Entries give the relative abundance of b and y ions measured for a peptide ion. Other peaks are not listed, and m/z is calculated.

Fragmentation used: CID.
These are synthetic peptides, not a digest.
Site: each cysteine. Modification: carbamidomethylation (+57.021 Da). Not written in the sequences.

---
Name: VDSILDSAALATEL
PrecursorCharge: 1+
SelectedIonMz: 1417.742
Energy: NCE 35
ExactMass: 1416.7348
ions:
  415.2187: 1  # b4
  528.3028: 1  # b5
  546.3134: 1  # y5
  617.3505: 2  # y6
  643.3297: 1  # b6
  688.3876: 3  # y7
  730.3618: 1  # b7
  775.4196: 1  # y8
  801.3989: 2  # b8
  872.4360: 8  # b9
  890.4465: 1  # y9
  985.5201: 14  # b10
  1003.5306: 1  # y10
  1056.5571: 19  # b11
  1116.6146: 1  # y11
  1157.6049: 45  # b12
  1203.6467: 1  # y12
  1286.6475: 100  # b13
  1318.6737: 1  # y13

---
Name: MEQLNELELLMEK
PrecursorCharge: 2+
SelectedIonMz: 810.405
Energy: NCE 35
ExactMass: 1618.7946
ions:
  261.0904: 8  # b2
  276.1554: 8  # y2
  389.1489: 29  # b3
  407.1959: 63  # y3
  438.2490: 1  # y7^2+
  502.2330: 18  # b4
  520.2800: 42  # y4
  559.7917: 1  # y9^2+
  616.2759: 12  # b5
  616.3337: 12  # y10^2+
  633.3640: 45  # y5
  680.3630: 41  # y11^2+
  744.8843: 8  # y12^2+
  745.3185: 26  # b6
  762.4066: 53  # y6
  858.4026: 12  # b7
  875.4907: 63  # y7
  987.4452: 16  # b8
  1004.5333: 40  # y8
  1100.5293: 31  # b9
  1118.5762: 100  # y9
  1213.6133: 52  # b10
  1231.6603: 47  # y10
  1344.6538: 16  # b11
  1359.7189: 25  # y11
  1473.6964: 10  # b12
  1488.7615: 2  # y12

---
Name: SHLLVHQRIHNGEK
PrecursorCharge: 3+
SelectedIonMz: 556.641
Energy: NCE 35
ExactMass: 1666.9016
ions:
  167.0921: 1  # y3^2+
  169.5948: 1  # b3^2+
  224.1135: 1  # y4^2+
  225.0982: 19  # b2
  226.1368: 2  # b4^2+
  275.6710: 1  # b5^2+
  276.1554: 1  # y2
  333.1768: 1  # y3
  338.1823: 12  # b3
  344.2005: 1  # b6^2+
  349.1850: 1  # y6^2+
  427.2356: 1  # y7^2+
  447.2198: 2  # y4
  451.2664: 3  # b4
  486.2803: 2  # b8^2+
  491.2649: 4  # y8^2+
  542.8223: 2  # b9^2+
  550.3348: 6  # b5
  559.7943: 1  # y9^2+
  584.2787: 1  # y5
  609.3286: 14  # y10^2+
  611.3518: 2  # b10^2+
  665.8705: 41  # y11^2+
  668.3733: 2  # b11^2+
  687.3937: 2  # b6
  696.8840: 3  # b12^2+
  697.3628: 3  # y6
  722.4126: 100  # y12^2+
  761.4053: 9  # b13^2+
  790.9421: 1  # y13^2+
  815.4523: 1  # b7
  853.4639: 1  # y7
  971.5533: 1  # b8
  981.5225: 1  # y8
  1084.6375: 1  # b9
  1118.5814: 1  # y9
  1217.6498: 1  # y10
  1221.6963: 1  # b10

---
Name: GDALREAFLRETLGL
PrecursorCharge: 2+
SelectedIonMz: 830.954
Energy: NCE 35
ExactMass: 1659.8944
ions:
  244.0928: 1  # b3
  302.2074: 1  # y3
  357.1768: 1  # b4
  357.1825: 1  # b7^2+
  401.2451: 2  # y7^2+
  403.2551: 1  # y4
  487.2587: 3  # b9^2+
  510.2979: 1  # y9^2+
  513.2780: 2  # b5
  532.2977: 1  # y5
  565.3093: 3  # b10^2+
  642.3206: 6  # b6
  680.3544: 3  # b12^2+
  688.3988: 10  # y6
  709.4117: 3  # y12^2+
  713.3577: 3  # b7
  736.8964: 5  # b13^2+
  744.9303: 100  # y13^2+
  765.4072: 26  # b14^2+
  801.4828: 6  # y7
  802.4437: 16  # y14^2+
  860.4261: 2  # b8
  948.5513: 2  # y8
  973.5101: 3  # b9
  1019.5884: 4  # y9
  1129.6113: 1  # b10
  1148.6310: 5  # y10
  1258.6538: 1  # b11
  1304.7321: 1  # y11
  1417.8162: 1  # y12
  1472.7856: 1  # b13
  1488.8533: 1  # y13

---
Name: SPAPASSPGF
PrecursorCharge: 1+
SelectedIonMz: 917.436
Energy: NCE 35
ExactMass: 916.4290
ions:
  256.1292: 1  # b3
  320.1605: 8  # y3
  353.1819: 1  # b4
  407.1925: 5  # y4
  424.2191: 11  # b5
  494.2245: 1  # y5
  511.2511: 6  # b6
  565.2617: 1  # y6
  598.2831: 32  # b7
  662.3144: 100  # y7
  695.3359: 2  # b8
  733.3515: 32  # y8
  752.3574: 12  # b9
  830.4043: 2  # y9

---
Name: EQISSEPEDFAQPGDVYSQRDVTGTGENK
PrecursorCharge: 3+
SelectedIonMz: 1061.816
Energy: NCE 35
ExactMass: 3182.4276
ions:
  371.1925: 1  # b3
  403.2061: 1  # y8^2+
  447.2198: 1  # y4
  458.2245: 1  # b4
  538.7702: 1  # y10^2+
  545.2566: 1  # b5
  548.2675: 1  # y5
  602.7994: 1  # y11^2+
  605.2889: 1  # y6
  646.3155: 2  # y12^2+
  674.2991: 2  # b6
  706.3366: 1  # y7
  727.8472: 2  # y13^2+
  771.3519: 1  # b7
  777.3813: 3  # y14^2+
  805.4050: 1  # y8
  834.8948: 1  # y15^2+
  863.4056: 2  # y16^2+
  900.3945: 1  # b8
  911.9319: 62  # y17^2+
  920.4319: 1  # y9
  975.9612: 17  # y18^2+
  1011.4798: 7  # y19^2+
  1015.4214: 1  # b9
  1076.5331: 1  # y10
  1085.0140: 8  # y20^2+
  1132.5088: 1  # b20^2+
  1142.5275: 5  # y21^2+
  1162.4899: 4  # b10
  1190.0222: 1  # b21^2+
  1204.5917: 1  # y11
  1207.0487: 1  # y22^2+
  1233.5270: 2  # b11
  1239.5564: 1  # b22^2+
  1255.5752: 100  # y23^2+
  1290.0802: 1  # b23^2+
  1291.6237: 1  # y12
  1318.5909: 1  # b24^2+
  1320.0964: 10  # y24^2+
  1361.5856: 5  # b12
  1363.6124: 12  # y25^2+
  1369.1149: 1  # b25^2+
  1407.1284: 24  # y26^2+
  1454.6870: 1  # y13
  1458.6383: 1  # b13
  1463.6705: 13  # y27^2+
  1515.6598: 1  # b14
  1519.1683: 1  # b28^2+
  1553.7554: 1  # y14
  1630.6868: 1  # b15
  1729.7551: 1  # b16
  1822.8566: 1  # y17
  1892.8185: 1  # b17

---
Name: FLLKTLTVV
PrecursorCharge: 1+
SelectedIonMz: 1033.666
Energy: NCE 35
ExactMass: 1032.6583
ions:
  374.2438: 2  # b3
  431.2864: 1  # y4
  502.3388: 3  # b4
  532.3341: 1  # y5
  603.3865: 5  # b5
  660.4291: 3  # y6
  716.4705: 14  # b6
  773.5131: 3  # y7
  817.5182: 17  # b7
  886.5972: 1  # y8
  916.5866: 100  # b8

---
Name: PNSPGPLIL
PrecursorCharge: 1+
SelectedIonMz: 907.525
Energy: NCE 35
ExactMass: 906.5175
ions:
  299.1350: 1  # b3
  358.2700: 1  # y3
  396.1878: 1  # b4
  453.2092: 2  # b5
  455.3228: 7  # y4
  512.3442: 1  # y5
  550.2620: 1  # b6
  609.3970: 100  # y6
  663.3461: 9  # b7
  696.4291: 28  # y7
  776.4301: 50  # b8
  810.4720: 1  # y8

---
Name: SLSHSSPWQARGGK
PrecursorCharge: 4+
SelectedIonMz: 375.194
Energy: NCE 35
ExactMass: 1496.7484
ions:
  131.0815: 1  # y3^2+
  147.1128: 1  # y1
  163.4362: 1  # y5^3+
  201.1234: 6  # b2
  204.1343: 1  # y2
  206.1224: 1  # y6^3+
  209.1321: 1  # y4^2+
  213.1108: 1  # b4^2+
  256.6268: 1  # b5^2+
  261.1557: 1  # y3
  268.1488: 1  # y7^3+
  288.1554: 1  # b3
  300.1428: 1  # b6^2+
  300.4997: 8  # y8^3+
  308.6799: 1  # y6^2+
  329.5104: 1  # y9^3+
  401.7196: 2  # y7^2+
  404.2074: 1  # y11^3+
  413.2073: 1  # b11^3+
  417.2568: 1  # y4
  425.2143: 1  # b4
  432.2144: 1  # b12^3+
  433.2180: 100  # y12^3+
  441.7089: 2  # b8^2+
  450.2459: 12  # y8^2+
  451.2216: 1  # b13^3+
  470.9128: 7  # y13^3+
  488.2939: 4  # y5
  493.7620: 2  # y9^2+
  512.2463: 1  # b5
  537.2780: 4  # y10^2+
  541.2567: 1  # b10^2+
  599.2784: 1  # b6
  616.3525: 1  # y6
  619.3073: 1  # b11^2+
  649.3234: 1  # y12^2+
  676.3287: 1  # b13^2+
  696.3311: 1  # b7
  705.8655: 1  # y13^2+
  802.4318: 1  # y7
  882.4105: 1  # b8

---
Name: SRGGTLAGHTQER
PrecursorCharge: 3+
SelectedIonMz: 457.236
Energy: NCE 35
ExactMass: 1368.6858
ions:
  151.0846: 1  # b3^2+
  175.1190: 40  # y1
  230.1192: 2  # b5^2+
  244.1404: 6  # b2
  267.1375: 1  # y4^2+
  286.6612: 3  # b6^2+
  301.1619: 3  # b3
  304.1616: 7  # y2
  322.1797: 3  # b7^2+
  335.6670: 29  # y5^2+
  350.6905: 2  # b8^2+
  358.1833: 4  # b4
  364.1777: 27  # y6^2+
  399.6963: 23  # y7^2+
  419.2199: 63  # b9^2+
  432.2201: 38  # y3
  456.2383: 1  # y8^2+
  459.2310: 1  # b5
  469.7438: 24  # b10^2+
  506.7621: 8  # y9^2+
  533.2678: 90  # y4
  535.2729: 18  # y10^2+
  563.7836: 13  # y11^2+
  572.3151: 37  # b6
  598.2944: 100  # b12^2+
  641.8342: 2  # y12^2+
  643.3522: 34  # b7
  670.3267: 11  # y5
  700.3737: 51  # b8
  727.3482: 16  # y6
  798.3853: 5  # y7
  837.4326: 4  # b9
  911.4694: 1  # y8

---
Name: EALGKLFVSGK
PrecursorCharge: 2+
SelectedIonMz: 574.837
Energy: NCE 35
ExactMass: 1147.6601
ions:
  201.0870: 12  # b2
  204.1343: 9  # y2
  250.1474: 1  # b5^2+
  269.1552: 1  # y5^2+
  291.1663: 32  # y3
  314.1711: 4  # b3
  371.1925: 3  # b4
  390.2347: 21  # y4
  418.2554: 15  # y8^2+
  473.2738: 1  # b9^2+
  474.7975: 100  # y9^2+
  499.2875: 5  # b5
  501.7846: 1  # b10^2+
  510.3160: 55  # y10^2+
  537.3031: 38  # y5
  612.3715: 8  # b6
  650.3872: 72  # y6
  759.4399: 7  # b7
  778.4822: 20  # y7
  835.5036: 77  # y8
  858.5084: 17  # b8
  945.5404: 6  # b9
  948.5877: 23  # y9
  1002.5618: 8  # b10
  1019.6248: 1  # y10

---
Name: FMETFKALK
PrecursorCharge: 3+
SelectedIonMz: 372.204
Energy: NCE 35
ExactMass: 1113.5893
ions:
  147.1128: 4  # y1
  166.1206: 1  # y3^2+
  230.1681: 1  # y4^2+
  260.1969: 1  # y2
  279.1162: 8  # b2
  303.7023: 2  # y5^2+
  331.2340: 5  # y3
  354.2262: 19  # y6^2+
  392.6885: 1  # b6^2+
  408.1588: 2  # b3
  418.7475: 51  # y7^2+
  428.2071: 1  # b7^2+
  459.3289: 2  # y4
  484.2677: 100  # y8^2+
  484.7491: 63  # b8^2+
  509.2065: 3  # b4
  606.3973: 2  # y5
  656.2748: 1  # b5
  707.4450: 6  # y6
  784.3698: 1  # b6
  836.4876: 1  # y7
  855.4069: 1  # b7